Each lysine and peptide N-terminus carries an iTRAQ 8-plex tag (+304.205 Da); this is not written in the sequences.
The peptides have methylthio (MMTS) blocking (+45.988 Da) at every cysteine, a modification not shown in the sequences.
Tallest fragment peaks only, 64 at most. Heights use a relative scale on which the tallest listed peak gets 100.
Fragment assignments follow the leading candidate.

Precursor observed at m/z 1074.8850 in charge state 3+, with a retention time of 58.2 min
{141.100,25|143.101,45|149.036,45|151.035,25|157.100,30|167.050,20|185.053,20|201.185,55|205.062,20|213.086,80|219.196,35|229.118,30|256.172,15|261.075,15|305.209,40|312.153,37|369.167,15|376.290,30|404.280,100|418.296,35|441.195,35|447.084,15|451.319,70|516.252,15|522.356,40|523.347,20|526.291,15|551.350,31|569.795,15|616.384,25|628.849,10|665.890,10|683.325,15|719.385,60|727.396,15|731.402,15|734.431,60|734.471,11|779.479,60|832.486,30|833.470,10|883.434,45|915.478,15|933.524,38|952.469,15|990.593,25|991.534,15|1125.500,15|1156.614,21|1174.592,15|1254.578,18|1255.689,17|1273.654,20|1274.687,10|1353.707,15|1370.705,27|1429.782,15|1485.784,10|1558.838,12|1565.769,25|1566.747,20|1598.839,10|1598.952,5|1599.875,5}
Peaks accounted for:
| m/z | ion |
|---|---|
| 451.319 | y1 |
| 522.356 | y2 |
| 734.431 | y4 |
| 883.434 | y5 |
| 1254.578 | y8 |
| 1565.769 | y11 |
| 418.296 | b1 |
| 719.385 | b4 |
| 832.486 | b5 |
| 933.524 | b6 |
| 1429.782 | b12 |
| 1558.838 | b13 |
| 1156.614 | b9-H2O |
| 1255.689 | b10-H2O |
| 312.153 | internal VPD |
| 441.195 | internal EVPD |
| 683.325 | internal PDVELE |
Possible identities:
- LEGDLTGPSVGVEVPDVELECPDAK (prob. 99%)
Formula: C125[13C]14H228N32[15N]2O48S2
Calculated mass: 3221.6297 Da
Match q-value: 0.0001
From protein: Neuroblast differentiation-associated protein AHNAK (AHNAK, Q09666)
Taxon: Homo sapiens
Observed mass: 3221.633 Da
Order taken from the database: E2-D4, G7-V12, P15-V17, E18-E20, P22-D23

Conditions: Sample source (organism): Homo sapiens. Recorded for this sample: strain: Calu-3; material: cells. Enzyme used for proteolysis: trypsin. MS/MS acquired on TripleTOF 5600.